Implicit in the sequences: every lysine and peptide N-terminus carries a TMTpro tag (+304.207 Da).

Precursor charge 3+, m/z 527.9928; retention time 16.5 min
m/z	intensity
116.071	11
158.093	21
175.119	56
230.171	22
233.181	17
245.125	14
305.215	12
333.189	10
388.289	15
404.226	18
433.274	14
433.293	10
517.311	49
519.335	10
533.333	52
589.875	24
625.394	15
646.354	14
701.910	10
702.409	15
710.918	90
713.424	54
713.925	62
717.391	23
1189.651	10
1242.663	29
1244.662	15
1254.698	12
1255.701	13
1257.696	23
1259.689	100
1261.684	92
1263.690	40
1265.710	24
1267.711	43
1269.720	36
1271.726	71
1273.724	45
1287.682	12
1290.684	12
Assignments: 175.12 is y1, 333.19 is y3, 404.23 is y4, 517.31 is y5, 646.35 is y6, 717.39 is y7, 433.27 is b1, 433.29 is b2++, 533.33 is b4++, 589.88 is b5++, 625.39 is b6++, 158.09 is y1-NH3, 245.13 is y2-NH3, 305.22 is cleaved tag
First choice: QKAEIAASR
Confidence: very high
Formula: C56[13C]14H122N16[15N]4O20 | Precursor mass error: +4.4 ppm | Intensity explained: 27% | Backbone bonds with an ion: 7 of 8

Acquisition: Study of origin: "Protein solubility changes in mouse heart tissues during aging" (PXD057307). The sample was sourced from Mus musculus. Sample details: material: heart tissue; fraction: 40. Digestion of the proteins employed trypsin. Data were collected with HCD fragmentation on Q Exactive HF.